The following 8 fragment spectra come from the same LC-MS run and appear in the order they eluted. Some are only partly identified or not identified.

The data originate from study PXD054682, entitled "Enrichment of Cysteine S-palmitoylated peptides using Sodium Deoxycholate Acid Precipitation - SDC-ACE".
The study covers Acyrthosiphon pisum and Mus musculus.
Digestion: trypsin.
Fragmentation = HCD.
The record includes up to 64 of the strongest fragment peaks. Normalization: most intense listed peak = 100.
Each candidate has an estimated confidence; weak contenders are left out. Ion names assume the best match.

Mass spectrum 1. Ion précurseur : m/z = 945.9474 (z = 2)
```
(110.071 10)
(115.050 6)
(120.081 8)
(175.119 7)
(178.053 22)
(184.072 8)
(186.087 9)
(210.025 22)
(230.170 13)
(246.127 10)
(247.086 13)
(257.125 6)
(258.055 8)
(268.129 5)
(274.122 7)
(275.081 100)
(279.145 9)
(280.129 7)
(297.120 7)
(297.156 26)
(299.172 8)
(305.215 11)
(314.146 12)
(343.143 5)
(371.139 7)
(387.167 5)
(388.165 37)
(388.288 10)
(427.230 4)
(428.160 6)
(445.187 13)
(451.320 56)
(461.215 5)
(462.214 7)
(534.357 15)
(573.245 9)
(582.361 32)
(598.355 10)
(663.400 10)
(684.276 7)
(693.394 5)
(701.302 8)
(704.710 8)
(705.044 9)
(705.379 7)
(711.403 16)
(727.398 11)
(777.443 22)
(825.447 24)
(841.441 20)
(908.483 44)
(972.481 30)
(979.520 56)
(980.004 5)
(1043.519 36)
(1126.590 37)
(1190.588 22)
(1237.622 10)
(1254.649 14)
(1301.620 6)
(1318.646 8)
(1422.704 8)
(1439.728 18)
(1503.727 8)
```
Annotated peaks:
y1	451.320
y2	582.361
y3	711.403
y4	825.447
y5	972.481
y6	1043.519
y7	1190.588
y8	1318.646
y10	1503.727
b2	275.081
b3	388.165
b4	445.187
b5	573.245
b6	701.302
y3-18	693.394
y5-64	908.483
y6-64	979.520
y7-64	1126.590
y8-64	1254.649
y8-17	1301.620
y10-64	1439.728
b2-17	258.055
b3-17	371.139
b4-17	428.160
b6-17	684.276
a2	247.086
GQ internal	186.087
C[Carbamidomethyl]I-28 internal	246.127
QQ internal	257.125
C[Carbamidomethyl]I internal	274.122
IGQ internal	299.172
GQQ internal	314.146
IGQQ internal	427.230
GQQF internal	461.215
imm F	120.081
whole tag	305.215
Sequence: NC[Carbamidomethyl]IGQQFAM[Oxidation]NEMK[TMTpro]
Confidence in the match: 95%
Next best: nothing close
Elemental formula: C72[13C]7H128N20[15N]2O25S3; Precursor error: +2.3 ppm; Share of listed intensity explained: 70%; Taxon: Mus musculus

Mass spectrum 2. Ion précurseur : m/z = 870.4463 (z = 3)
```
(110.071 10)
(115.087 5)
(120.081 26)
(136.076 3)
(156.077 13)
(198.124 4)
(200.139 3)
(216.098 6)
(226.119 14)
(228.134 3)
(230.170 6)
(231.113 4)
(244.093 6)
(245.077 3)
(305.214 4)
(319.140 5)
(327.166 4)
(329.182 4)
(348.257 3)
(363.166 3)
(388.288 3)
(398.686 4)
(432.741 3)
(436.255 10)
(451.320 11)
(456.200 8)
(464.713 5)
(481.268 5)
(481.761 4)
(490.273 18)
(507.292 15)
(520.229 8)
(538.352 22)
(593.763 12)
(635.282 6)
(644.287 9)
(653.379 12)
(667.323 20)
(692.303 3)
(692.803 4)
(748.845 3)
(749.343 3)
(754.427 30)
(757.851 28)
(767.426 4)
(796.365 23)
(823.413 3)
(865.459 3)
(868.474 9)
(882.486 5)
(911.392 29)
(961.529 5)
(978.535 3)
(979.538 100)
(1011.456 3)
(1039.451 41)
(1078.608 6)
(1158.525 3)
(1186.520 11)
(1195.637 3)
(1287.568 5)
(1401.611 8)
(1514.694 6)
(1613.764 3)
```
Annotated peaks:
y1	451.320
y2	538.352
y3	653.379
y4	754.427
y5	882.486
b1	436.255
b2	507.292
b3	667.323
b4	796.365
b5	911.392
b6	1039.451
b7	1186.520
b8	1287.568
b9	1401.611
b10	1514.694
b11	1613.764
y5-17	865.459
y5-18^2	432.741
a6	1011.456
a7	1158.525
NL-28 internal	200.139
TN internal	216.098
NL internal	228.134
DQ internal	244.093
ED internal	245.077
TNL internal	329.182
FTN internal	363.166
imm F	120.081
whole tag	305.214
Sequence: [TMTpro]-MAC[Carbamidomethyl]EDQFTNLVP[Oxidation]QTDSK[TMTpro] as its M+1 isotope
Confidence in the match: 90%
Next best: nothing close
Elemental formula: C98[13C]14H180N24[15N]4O38S2; Share of listed intensity explained: 50%; Taxon: Mus musculus

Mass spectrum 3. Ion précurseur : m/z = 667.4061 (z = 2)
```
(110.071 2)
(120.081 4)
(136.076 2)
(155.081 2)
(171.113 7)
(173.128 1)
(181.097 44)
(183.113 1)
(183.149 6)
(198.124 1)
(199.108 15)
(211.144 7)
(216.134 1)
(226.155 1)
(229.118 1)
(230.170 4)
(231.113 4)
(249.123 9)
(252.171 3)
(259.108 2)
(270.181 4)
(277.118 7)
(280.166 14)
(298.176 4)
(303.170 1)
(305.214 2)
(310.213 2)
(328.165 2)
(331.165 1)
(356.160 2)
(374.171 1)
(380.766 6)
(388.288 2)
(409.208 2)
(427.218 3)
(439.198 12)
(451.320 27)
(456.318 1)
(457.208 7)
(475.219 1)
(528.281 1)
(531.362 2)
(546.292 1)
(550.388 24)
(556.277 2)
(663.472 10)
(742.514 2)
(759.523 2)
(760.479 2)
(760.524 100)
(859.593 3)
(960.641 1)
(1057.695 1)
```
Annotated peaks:
y1	451.320
y2	550.388
y3	663.472
y4	760.524
y4^2	380.766
y5	859.593
y6	960.641
y7	1057.695
b2	277.118
b3	374.171
b4	475.219
y4-18	742.514
b2-18	259.108
b3-18	356.160
b4-18	457.208
b5-18	556.277
a2	249.123
PT-28 internal	171.113
PT-18 internal	181.097
PL-28 internal	183.149
PT internal	199.108
PL internal	211.144
PTV-18 internal	280.166
PTV internal	298.176
VPL internal	310.213
imm F	120.081
whole tag	305.214
Sequence: EFPTVPLVK[TMTpro]
Confidence in the match: 99%
Next best: nothing close
Elemental formula: C58[13C]7H105N11[15N]2O16; Precursor error: -0.1 ppm; Share of listed intensity explained: 84%; Taxon: Mus musculus

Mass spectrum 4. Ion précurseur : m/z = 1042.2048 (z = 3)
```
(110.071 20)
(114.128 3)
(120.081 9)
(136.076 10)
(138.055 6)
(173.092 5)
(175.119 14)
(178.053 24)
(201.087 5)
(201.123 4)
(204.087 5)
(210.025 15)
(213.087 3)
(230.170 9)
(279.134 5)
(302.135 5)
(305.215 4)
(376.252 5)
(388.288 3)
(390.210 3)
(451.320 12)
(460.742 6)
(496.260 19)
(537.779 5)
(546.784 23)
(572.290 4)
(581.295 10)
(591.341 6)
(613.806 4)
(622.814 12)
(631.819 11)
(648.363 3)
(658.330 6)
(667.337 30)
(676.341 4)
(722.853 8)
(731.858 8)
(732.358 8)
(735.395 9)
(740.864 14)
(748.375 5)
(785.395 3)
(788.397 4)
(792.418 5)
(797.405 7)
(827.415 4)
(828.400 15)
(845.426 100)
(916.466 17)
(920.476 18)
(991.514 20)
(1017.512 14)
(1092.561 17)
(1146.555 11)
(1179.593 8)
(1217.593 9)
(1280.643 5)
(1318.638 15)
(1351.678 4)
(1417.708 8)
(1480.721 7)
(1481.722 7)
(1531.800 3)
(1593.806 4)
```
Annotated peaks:
y1	175.119
y3	390.210
y6	748.375
y7	845.426
y8	916.466
y9	1017.512
y10	1146.555
y11	1217.593
y12	1318.638
y13	1417.708
b1	376.252
b3	591.341
b4	648.363
b5	735.395
b6	792.418
b7	920.476
b8	991.514
b9	1092.561
b10	1179.593
b11	1280.643
b12	1351.678
b13	1480.721
b14	1593.806
y7-18	827.415
y7-17	828.400
AT internal	173.092
AE internal	201.087
VT internal	201.123
TAE internal	302.135
imm F	120.081
whole tag	305.215
b13 M+1	1481.722
Sequence: [TMTpro]-ATNGSGQATSTAELLVTAETAPPNFSQR as its M+1 isotope
Confidence in the match: 99%
Next best: nothing close
Elemental formula: C126[13C]7H216N36[15N]2O48; Share of listed intensity explained: 54%; Taxon: Mus musculus

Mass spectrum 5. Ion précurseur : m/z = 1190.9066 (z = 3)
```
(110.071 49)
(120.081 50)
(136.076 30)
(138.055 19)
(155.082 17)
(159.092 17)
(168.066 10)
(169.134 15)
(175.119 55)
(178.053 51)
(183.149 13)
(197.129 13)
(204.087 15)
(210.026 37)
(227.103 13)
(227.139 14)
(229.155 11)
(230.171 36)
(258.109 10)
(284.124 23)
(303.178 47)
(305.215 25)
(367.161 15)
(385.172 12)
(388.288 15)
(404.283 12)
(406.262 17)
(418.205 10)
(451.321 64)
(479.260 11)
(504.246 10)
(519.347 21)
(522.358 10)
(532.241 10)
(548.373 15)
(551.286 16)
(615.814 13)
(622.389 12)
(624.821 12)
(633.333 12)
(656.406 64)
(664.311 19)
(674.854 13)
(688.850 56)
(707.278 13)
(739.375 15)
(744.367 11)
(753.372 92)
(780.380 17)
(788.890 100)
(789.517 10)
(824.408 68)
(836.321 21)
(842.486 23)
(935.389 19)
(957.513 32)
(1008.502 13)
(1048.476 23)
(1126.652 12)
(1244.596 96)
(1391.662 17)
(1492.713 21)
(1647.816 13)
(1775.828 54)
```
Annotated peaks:
y1	175.119
y3	303.178
y4	418.205
y6	707.278
y7	836.321
y8	935.389
y9	1048.476
y11	1244.596
y12	1391.662
y13	1492.713
y16	1775.828
b1	406.262
b2	519.347
b3	656.406
b4	842.486
b5	957.513
b5^2	479.260
b7^2	551.286
b8^2	624.821
b9^2	688.850
b10^2	753.372
b11^2	788.890
b12	1647.816
b12^2	824.408
b8-18^2	615.814
b10-18^2	744.367
b11-17^2	780.380
PG internal	155.082
PV-28 internal	169.134
PV internal	197.129
QE internal	258.109
PGE internal	284.124
PGET internal	385.172
PGETF internal	532.241
imm H	110.071
imm F	120.081
imm W	159.092
whole tag	305.215
Sequence: [TMTpro]-TIHWN[Deamidated]GSFQEAAFPGETFPVLVEC[Carbamidomethyl]EDGAR as its M+1 isotope
Confidence in the match: 90%
Next best: nothing close
Elemental formula: C154[13C]7H234N38[15N]2O50S; Share of listed intensity explained: 70%; Taxon: Mus musculus

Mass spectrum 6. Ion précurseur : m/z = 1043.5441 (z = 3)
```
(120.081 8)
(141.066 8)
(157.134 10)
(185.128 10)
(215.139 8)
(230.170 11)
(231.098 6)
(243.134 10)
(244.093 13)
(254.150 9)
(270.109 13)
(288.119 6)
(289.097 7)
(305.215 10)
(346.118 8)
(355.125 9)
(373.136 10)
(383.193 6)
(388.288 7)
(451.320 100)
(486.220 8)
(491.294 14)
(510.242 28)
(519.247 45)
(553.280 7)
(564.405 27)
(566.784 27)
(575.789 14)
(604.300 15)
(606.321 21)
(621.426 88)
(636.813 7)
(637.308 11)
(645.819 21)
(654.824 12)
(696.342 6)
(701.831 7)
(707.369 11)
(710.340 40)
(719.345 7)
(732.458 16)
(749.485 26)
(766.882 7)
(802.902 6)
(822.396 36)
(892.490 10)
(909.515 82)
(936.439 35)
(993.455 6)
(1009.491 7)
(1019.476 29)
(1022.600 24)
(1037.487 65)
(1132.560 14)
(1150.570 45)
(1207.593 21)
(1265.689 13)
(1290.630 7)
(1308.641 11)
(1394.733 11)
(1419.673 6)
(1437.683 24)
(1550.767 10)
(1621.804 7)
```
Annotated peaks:
y1	451.320
y2	564.405
y3	621.426
y4	749.485
y5	909.515
y6	1022.600
y8	1265.689
y9	1394.733
b1	491.294
b2	606.321
b3	707.369
b4	822.396
b5	936.439
b6	1037.487
b7	1150.570
b8	1207.593
b9	1308.641
b10	1437.683
b11	1550.767
b12	1621.804
y4-17	732.458
y5-17	892.490
b6-18	1019.476
b7-18	1132.560
b9-18	1290.630
b10-18	1419.673
a6	1009.491
IA-28 internal	157.134
IA internal	185.128
TL internal	215.139
TE internal	231.098
EI internal	243.134
DQ internal	244.093
GTE-18 internal	270.109
GTE internal	288.119
C[Carbamidomethyl]Q internal	289.097
C[Carbamidomethyl]QG internal	346.118
EDQ-18 internal	355.125
EDQ internal	373.136
IEDQ internal	486.220
whole tag	305.215
Sequence: [TMTpro]-WN[Deamidated]TDNTLGTEIAIEDQIC[Carbamidomethyl]QGLK[TMTpro]
Confidence in the match: 99%
Next best: nothing close
Elemental formula: C123[13C]14H220N30[15N]4O46S; Precursor error: +3.6 ppm; Share of listed intensity explained: 74%; Taxon: Mus musculus

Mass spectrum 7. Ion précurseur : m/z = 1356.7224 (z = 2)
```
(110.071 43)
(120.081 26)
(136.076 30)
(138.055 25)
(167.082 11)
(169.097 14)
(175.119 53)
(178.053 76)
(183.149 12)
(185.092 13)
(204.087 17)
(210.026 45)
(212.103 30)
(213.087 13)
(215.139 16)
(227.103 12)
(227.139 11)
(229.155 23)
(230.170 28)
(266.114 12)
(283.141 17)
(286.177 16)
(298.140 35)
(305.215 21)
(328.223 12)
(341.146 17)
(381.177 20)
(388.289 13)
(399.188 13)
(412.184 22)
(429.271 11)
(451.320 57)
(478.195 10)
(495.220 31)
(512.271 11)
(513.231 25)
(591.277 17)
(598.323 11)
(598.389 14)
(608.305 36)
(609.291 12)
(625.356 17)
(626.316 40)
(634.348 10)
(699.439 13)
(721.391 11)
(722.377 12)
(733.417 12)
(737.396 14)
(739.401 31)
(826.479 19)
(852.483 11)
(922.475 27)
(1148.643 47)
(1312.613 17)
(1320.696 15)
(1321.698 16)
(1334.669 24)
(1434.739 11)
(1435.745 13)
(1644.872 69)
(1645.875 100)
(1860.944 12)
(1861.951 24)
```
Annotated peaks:
y1	175.119
y6	737.396
y8	922.475
y10	1148.643
y12	1320.696
y13	1434.739
y15	1644.872
y17	1860.944
b2	212.103
b3	283.141
b4	412.184
b5	513.231
b6	626.316
b7	739.401
b8	852.483
b3-17	266.114
b5-18	495.220
b6-18	608.305
b6-17	609.291
b7-18	721.391
b7-17	722.377
a6	598.323
PAE internal	298.140
TLL internal	328.223
PAET internal	399.188
PAETL internal	512.271
PAETLL internal	625.356
imm Y	136.076
y12 M+1	1321.698
y13 M+1	1435.745
y15 M+1	1645.875
y17 M+1	1861.951
Sequence: NPAETLLLSEPLNGDLLGQYSQLAR
Confidence in the match: 99%
Next best: nothing close
Elemental formula: C119H194N32O40; Precursor error: +6.4 ppm; Share of listed intensity explained: 55%; Taxon: Mus musculus

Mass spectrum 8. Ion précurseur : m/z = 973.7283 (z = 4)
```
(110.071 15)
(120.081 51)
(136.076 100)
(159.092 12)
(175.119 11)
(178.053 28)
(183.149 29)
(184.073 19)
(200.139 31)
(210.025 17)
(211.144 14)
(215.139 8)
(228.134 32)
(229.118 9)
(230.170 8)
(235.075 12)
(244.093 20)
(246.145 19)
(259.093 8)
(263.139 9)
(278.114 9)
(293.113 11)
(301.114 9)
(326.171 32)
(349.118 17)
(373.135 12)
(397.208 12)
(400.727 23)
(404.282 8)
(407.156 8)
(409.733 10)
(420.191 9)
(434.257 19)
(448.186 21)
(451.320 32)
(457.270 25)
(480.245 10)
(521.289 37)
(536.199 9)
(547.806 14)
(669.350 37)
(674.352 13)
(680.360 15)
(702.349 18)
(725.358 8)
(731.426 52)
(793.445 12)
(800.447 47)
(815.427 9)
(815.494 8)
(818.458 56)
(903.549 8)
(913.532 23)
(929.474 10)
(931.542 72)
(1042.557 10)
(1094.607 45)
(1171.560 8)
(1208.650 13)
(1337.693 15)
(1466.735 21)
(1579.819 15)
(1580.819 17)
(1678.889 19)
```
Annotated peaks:
y2	246.145
b1	434.257
b2	521.289
b4	731.426
b5	818.458
b6	931.542
b7	1094.607
b8	1208.650
b9	1337.693
b10	1466.735
b11	1579.819
b12	1678.889
y2-18	228.134
y2-17	229.118
b5-18	800.447
b6-18	913.532
a6	903.549
PL-28 internal	183.149
PL internal	211.144
NE internal	244.093
EE internal	259.093
YN internal	278.114
YE internal	293.113
QGD internal	301.114
NEE internal	373.135
YNE internal	407.156
YNEE internal	536.199
imm F	120.081
imm Y	136.076
b11 M+1	1580.819
Sequence: [TMTpro]-ESPLSLYNEELVSMNVQGDYEP[Oxidation]IDATGFININ
Confidence in the match: 70%
Next best: [TMTpro]-ESPLSLYNEELVSM[Oxidation]NVQGDYEPIDATGFININ (confidence 20%)
Same sequence; the site is what is uncertain.
Taxon: Mus musculus